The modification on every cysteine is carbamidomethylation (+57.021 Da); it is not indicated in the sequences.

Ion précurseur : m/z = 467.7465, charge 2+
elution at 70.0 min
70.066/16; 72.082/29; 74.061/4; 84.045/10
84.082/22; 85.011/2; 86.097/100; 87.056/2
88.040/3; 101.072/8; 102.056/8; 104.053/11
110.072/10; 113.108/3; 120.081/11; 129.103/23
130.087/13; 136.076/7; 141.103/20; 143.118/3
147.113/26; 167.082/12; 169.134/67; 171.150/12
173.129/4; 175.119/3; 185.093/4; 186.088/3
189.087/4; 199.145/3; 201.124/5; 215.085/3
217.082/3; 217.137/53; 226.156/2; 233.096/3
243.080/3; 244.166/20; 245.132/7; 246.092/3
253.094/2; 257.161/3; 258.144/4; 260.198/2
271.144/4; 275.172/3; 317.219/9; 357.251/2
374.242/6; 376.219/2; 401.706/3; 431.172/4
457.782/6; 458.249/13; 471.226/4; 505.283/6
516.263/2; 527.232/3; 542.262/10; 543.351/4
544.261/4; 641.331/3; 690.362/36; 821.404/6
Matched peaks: {"84.05": "imm. Q-NH3", "84.08": "imm. K-NH3", "86.10": "imm. L/I", "87.06": "imm. N", "101.07": "imm. Q", "104.05": "imm. M", "129.10": "y1-H2O", "130.09": "y1-NH3", "147.11": "y1", "217.14": "a2", "245.13": "b2", "260.20": "y2", "374.24": "y3", "431.17": "internal GQMN", "505.28": "y4", "690.36": "y6", "821.40": "y7"}
Best hit: LMGQMNIK - 0.99
PTMs: none; Molecular formula: C39H71N11O11S2; Explained intensity: 49%; From protein: Lipid droplet-associated hydrolase (Ldah, Q8BVA5); Taxon: Mus musculus; Neutral mass: 933.478 Da

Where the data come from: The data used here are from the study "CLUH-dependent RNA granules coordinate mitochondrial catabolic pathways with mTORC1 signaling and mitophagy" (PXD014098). Material from Mus musculus was analysed. Sample details: material: primary hepatocytes; genotype: liver-specific Cluh knockout. The proteins underwent trypsin digestion. How were the spectra acquired? On Q Exactive, using HCD.